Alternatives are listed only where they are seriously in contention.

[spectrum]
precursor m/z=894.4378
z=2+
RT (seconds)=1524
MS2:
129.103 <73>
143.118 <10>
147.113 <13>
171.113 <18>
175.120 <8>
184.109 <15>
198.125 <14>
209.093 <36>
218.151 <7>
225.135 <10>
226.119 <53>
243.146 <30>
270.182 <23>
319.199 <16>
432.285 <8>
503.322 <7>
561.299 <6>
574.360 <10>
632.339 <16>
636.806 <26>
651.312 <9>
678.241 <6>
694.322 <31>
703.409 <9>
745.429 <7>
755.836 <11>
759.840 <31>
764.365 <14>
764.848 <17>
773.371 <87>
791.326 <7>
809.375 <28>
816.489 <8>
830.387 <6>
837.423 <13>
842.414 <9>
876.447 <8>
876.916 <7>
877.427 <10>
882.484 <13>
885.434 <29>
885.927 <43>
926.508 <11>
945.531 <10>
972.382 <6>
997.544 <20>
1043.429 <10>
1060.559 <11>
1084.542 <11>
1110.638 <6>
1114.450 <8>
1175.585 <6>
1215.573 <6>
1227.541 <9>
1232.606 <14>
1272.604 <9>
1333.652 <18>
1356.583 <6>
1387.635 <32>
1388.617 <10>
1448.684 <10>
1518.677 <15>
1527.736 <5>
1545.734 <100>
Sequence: NKPDTGDDELEAALTAK, very strong, 99%
Molecular formula: C74H122N20O31; Monoisotopic mass: 1786.8585 Da; Precursor error: +1.4 ppm; Bond coverage: 16 of 16; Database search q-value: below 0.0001; Organism: Nitratidesulfovibrio vulgaris; Precursor neutral mass: 1786.861 Da
Marked peaks:
129.103 → y1-H2O
147.113 → y1
218.151 → y2
225.135 → b2-H2O
226.119 → b2-NH3
243.146 → b2
319.199 → y3
432.285 → y4
503.322 → y5
574.360 → y6
703.409 → y7
764.365 → y15-H2O++
773.371 → y15++
816.489 → y8
837.423 → y16++
885.434 → precursor-H2O++
885.927 → precursor-NH3++
945.531 → y9
1060.559 → y10
1175.585 → y11
1215.573 → y12-NH3
1232.606 → y12
1333.652 → y13
1448.684 → y14
1527.736 → y15-H2O
1545.734 → y15

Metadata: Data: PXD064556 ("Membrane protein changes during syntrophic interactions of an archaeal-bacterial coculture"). The study covers Nitratidesulfovibrio vulgaris str. Hildenborough and Methanococcus maripaludis S2. Sample details: material: whole cells; medium: CCMA medium, anaerobic, 37 °C; time: stationary phase. Protein digestion was performed with trypsin. Fragment spectra were generated by HCD and measured on Orbitrap Exploris 480.